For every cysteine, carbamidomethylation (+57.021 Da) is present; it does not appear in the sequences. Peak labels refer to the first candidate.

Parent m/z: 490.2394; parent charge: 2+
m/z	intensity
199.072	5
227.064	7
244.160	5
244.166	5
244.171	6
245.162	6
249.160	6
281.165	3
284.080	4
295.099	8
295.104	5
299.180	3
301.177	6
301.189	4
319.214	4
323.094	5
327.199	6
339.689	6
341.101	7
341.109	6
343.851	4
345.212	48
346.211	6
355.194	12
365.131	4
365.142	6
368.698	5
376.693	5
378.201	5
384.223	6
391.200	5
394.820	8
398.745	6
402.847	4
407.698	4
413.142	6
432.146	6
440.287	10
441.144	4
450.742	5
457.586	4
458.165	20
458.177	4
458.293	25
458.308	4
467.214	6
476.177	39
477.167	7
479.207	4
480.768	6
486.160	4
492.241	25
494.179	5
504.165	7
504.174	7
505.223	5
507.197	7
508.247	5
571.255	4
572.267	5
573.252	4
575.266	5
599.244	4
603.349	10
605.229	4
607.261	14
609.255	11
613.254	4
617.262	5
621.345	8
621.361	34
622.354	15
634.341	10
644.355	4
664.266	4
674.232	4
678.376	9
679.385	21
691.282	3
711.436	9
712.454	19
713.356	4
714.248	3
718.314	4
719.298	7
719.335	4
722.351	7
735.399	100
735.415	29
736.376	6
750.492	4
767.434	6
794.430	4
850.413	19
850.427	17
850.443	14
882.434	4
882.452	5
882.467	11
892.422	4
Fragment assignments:
735.399,y7
345.212,y3
621.361,y5
458.293,y4
850.427,y8
440.287,y4-H2O
603.349,y5-H2O
678.376,y6
504.174,b5-H2O
227.064,b2-H2O
327.199,y3-H2O
341.109,b4-H2O
339.689,y6^2+
617.262,b6-H2O
244.166,y2
378.201,internal-YIT
718.314,b7-H2O
Best candidate: EDGGYITPK - 0.99
Matched intensity: 33% | Backbone bonds with an ion: 7 of 8 | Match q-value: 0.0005 | Precursor neutral mass: 978.464 Da

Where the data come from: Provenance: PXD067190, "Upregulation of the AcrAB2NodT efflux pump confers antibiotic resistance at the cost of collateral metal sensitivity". Biological source: Caulobacter vibrioides. Exponential cultures treated 1 h with 190 µM CuSO4, fixed in paraformaldehyde, lysed by cell disruption with SDS; FASP digestion; nanoElute C18 nano-LC on timsTOF Pro with PASEF acquisition. Sample details: material: whole cells (total protein fraction). The digestion used trypsin. Spectra from timsTOF Pro.